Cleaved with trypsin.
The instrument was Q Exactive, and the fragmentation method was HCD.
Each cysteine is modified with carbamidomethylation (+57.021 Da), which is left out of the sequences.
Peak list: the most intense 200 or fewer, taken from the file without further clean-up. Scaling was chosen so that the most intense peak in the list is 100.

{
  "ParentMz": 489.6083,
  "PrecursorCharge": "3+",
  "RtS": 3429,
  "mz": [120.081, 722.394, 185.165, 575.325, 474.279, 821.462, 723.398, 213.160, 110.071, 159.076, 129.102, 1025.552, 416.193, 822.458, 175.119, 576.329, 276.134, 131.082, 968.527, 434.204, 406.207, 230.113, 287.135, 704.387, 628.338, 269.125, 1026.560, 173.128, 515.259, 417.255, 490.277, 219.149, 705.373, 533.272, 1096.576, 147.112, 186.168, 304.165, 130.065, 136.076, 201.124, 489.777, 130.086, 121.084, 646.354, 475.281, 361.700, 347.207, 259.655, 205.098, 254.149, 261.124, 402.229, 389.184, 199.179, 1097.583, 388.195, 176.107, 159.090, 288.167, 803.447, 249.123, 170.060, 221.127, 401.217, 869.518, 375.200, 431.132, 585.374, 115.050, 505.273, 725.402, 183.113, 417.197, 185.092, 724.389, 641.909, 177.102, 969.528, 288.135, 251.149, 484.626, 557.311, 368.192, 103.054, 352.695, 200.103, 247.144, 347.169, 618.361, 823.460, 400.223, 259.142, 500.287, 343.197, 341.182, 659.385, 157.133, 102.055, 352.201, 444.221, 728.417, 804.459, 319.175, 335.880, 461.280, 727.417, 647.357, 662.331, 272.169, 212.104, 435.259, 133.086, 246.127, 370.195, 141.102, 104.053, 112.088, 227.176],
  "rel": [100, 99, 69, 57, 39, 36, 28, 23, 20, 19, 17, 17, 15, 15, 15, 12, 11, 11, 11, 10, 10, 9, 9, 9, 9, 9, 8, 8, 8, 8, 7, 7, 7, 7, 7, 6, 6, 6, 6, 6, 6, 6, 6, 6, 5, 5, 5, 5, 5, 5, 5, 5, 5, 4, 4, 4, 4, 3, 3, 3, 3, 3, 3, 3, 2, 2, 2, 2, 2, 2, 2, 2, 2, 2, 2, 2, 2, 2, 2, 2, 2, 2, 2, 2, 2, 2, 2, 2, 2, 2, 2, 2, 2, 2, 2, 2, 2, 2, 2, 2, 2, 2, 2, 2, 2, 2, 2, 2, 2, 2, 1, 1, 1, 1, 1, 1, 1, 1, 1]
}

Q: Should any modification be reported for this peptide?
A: Yes, record a diglycine remnant of ubiquitin on K12.

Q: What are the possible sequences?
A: VLSAAGFVFTGK(+114.04)R 99%

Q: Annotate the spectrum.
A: [(175.119, "y1"), (417.255, "y2"), (474.279, "y3"), (575.325, "y4"), (288.167, "y4++"), (722.394, "y5"), (361.700, "y5++"), (821.462, "y6"), (968.527, "y7"), (1025.552, "y8"), (213.160, "b2"), (646.354, "b7"), (557.311, "y4-H2O"), (704.387, "y5-H2O"), (705.373, "y5-NH3"), (352.695, "y5-H2O++"), (803.447, "y6-H2O"), (402.229, "y6-H2O++"), (628.338, "b7-H2O"), (727.417, "b8-H2O"), (185.165, "a2"), (618.361, "a7"), (131.082, "int(SA-CO)"), (159.076, "int(SA)"), (173.128, "int(LS-CO)"), (177.102, "int(GF-CO)"), (183.113, "int(LS-H2O)"), (200.103, "int(AAG)"), (201.124, "int(LS)"), (205.098, "int(GF)"), (212.104, "int(SAA-H2O)"), (219.149, "int(FV-CO)"), (221.127, "int(FT-CO)"), (230.113, "int(SAA)"), (247.144, "int(FV)"), (249.123, "int(FT)"), (276.134, "int(AGF)"), (287.135, "int(SAAG)"), (304.165, "int(GFV)"), (343.197, "int(LSAA)"), (347.169, "int(AAGF)"), (375.200, "int(AGFV)"), (112.088, "Imm-R-NH3"), (120.081, "Imm-F"), (121.084, "Imm-F 13C"), (186.168, "a2 13C"), (288.135, "int(SAAG) 13C"), (475.281, "y3 13C"), (576.329, "y4 13C"), (647.357, "b7 13C"), (723.398, "y5 13C"), (822.458, "y6 13C"), (823.460, "y6 13C2"), (969.528, "y7 13C"), (1026.560, "y8 13C")]

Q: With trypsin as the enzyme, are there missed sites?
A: No site was missed.

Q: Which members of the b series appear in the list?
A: b2 and b7.

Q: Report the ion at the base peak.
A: That's Imm-F at m/z 120.081, in other words the immonium ion of phenylalanine.

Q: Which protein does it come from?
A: Baculoviral IAP repeat-containing protein 1a (Naip1, Q9QWK5), residues 180 to 192; the same sequence is also encoded elsewhere (other genes: 5).